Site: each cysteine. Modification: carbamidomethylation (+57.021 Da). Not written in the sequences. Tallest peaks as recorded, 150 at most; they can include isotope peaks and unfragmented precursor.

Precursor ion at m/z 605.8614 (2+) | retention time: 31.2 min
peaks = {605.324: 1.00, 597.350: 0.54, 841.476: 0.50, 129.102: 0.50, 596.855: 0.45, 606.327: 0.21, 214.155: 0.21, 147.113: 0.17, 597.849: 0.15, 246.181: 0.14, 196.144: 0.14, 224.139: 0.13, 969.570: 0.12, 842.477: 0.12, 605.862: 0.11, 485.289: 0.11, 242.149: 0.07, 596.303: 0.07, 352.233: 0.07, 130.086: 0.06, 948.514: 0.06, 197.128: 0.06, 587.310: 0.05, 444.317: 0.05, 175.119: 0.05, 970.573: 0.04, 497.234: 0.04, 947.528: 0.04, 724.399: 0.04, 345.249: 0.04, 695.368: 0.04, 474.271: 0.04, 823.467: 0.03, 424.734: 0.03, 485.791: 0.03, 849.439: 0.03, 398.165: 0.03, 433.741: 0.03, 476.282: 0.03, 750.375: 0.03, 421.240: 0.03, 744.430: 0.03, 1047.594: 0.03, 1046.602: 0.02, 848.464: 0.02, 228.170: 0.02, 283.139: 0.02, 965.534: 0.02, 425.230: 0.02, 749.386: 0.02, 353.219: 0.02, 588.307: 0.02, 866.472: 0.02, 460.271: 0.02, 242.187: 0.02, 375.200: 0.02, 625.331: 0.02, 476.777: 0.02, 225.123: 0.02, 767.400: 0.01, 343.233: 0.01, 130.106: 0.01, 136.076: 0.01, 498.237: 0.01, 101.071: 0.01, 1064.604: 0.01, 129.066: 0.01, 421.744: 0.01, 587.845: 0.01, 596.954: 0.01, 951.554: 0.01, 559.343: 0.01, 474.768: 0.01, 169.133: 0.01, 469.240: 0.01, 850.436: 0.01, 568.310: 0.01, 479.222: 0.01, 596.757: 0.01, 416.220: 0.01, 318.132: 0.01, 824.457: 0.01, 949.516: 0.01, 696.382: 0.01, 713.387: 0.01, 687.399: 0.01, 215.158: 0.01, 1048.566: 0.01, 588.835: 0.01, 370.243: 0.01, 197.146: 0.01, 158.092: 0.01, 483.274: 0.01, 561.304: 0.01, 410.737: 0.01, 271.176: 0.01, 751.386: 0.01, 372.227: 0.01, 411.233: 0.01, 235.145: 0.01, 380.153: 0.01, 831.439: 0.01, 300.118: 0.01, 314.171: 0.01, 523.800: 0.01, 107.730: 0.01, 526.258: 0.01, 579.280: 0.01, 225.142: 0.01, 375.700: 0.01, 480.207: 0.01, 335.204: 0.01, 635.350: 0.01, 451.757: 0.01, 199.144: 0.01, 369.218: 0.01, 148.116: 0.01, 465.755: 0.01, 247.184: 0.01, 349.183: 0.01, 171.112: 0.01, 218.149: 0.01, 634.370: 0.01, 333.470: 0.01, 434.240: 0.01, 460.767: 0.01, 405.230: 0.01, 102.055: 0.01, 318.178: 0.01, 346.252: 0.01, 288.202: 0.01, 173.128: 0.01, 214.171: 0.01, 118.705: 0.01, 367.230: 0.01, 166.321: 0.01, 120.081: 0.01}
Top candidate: QIKPGQDVVVK 99%
Modified residues: none
Calculated mass: 1209.7081 Da
Cleavages seen: 9 of 10
Protein: aconitate hydratase (AXG93_1409s1050, A0A176WHX0)
Location: 1084-1094
Organism: Marchantia polymorpha
Peak annotations: 597.350 [prec-17^2], 841.476 [y8], 129.102 [y1-18], 596.855 [prec-18^2], 214.155 [a2], 147.113 [y1], 597.849 [prec-17^2 13C], 246.181 [y2], 224.139 [b2-18], 969.570 [y9], 842.477 [y8 13C], 605.862 [prec^2], 485.289 [y9^2], 242.149 [b2], 596.303 [int(PGQDVV)], 352.233 [b3-18], 130.086 [y1-17], 948.514 [b9-17], 444.317 [y4], 970.573 [y9 13C], 497.234 [int(PGQDV)], 947.528 [b9-18], 345.249 [y3], 474.271 [b9-18^2], 823.467 [y8-18], 424.734 [b8-18^2], 485.791 [y9^2 13C], 849.439 [b8-17], 398.165 [int(PGQD)], 433.741 [b8^2], 476.282 [y9-18^2], 750.375 [b7-17], 421.240 [y8^2], 744.430 [y7], 1046.602 [b10-18], 848.464 [b8-18], 228.170 [y2-18], 283.139 [int(PGQ)], 965.534 [b9], 425.230 [b8-17^2], 749.386 [b7-18], 353.219 [b3-17], 866.472 [b8], 242.187 [int(IK)], 375.200 [b7-18^2], 476.777 [y9-17^2], 225.123 [b2-17], 767.400 [b7], 130.106 [y1-18 13C], 498.237 [int(PGQDV) 13C], 101.071 [a1], 1064.604 [b10], 421.744 [y8^2 13C], 951.554 [y9-18], 559.343 [y5], 474.768 [b9-18^2 13C], 850.436 [b8-17 13C], 824.457 [y8-17], 949.516 [b9-17 13C], 687.399 [y6], 215.158 [a2 13C], 370.243 [b3], 483.274 [b9^2], 411.233 [int(KPGQ)], 314.171 [int(DVV)], 523.800 [b10-18^2], 225.142 [b2-18 13C], 375.700 [b7-18^2 13C], 635.350 [b6-17], 199.144 [int(VV)], 148.116 [y1 13C], 247.184 [y2 13C], 634.370 [b6-18], 434.240 [b8^2 13C], 318.178 [b6-17^2], 346.252 [y3 13C]

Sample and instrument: Sample organism: Marchantia polymorpha. The sample: run type: fraction series; material: thallus with rhizoids; pooled conditions: Tak-1, Tak-2, Mpfer-1, Mpmri-1; extract: strong cation exchange fractionation; fraction: SCX fraction 6. Protease used: trypsin. MS/MS on Q Exactive Plus, fragmentation by HCD.